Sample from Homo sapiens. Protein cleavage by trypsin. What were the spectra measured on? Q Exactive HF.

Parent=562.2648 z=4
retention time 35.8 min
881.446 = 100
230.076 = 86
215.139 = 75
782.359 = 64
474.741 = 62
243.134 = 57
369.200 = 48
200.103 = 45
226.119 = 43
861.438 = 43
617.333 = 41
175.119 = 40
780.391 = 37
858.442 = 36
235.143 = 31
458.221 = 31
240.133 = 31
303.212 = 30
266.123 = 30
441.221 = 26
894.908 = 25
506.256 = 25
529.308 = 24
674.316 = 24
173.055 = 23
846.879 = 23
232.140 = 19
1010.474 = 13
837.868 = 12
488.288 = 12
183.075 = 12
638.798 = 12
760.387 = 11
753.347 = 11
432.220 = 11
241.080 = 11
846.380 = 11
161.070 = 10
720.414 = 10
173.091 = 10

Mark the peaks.
y1 +R: 175.119
y2 +G: 232.140
y3 +H: 369.200
y4 +H: 506.256
y10²⁺: 638.798
y11²⁺ +A: 674.316
y13²⁺ +SE: 782.359
y14²⁺ +Q: 846.380
y15²⁺ +P: 894.908
b4: 458.221
y14-NH3²⁺: 837.868
b2-H2O: 240.133
b7-NH3: 753.347

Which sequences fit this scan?
KEEAPQSEAPRVEEC(cam)HHGR (99%)

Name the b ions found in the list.
b4.

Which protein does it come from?
Protein ITPRID2 (ITPRID2, P28290), residues 809 to 827.

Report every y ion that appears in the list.
y1, y2, y3, y4, y10, y11, y13, y14 and y15.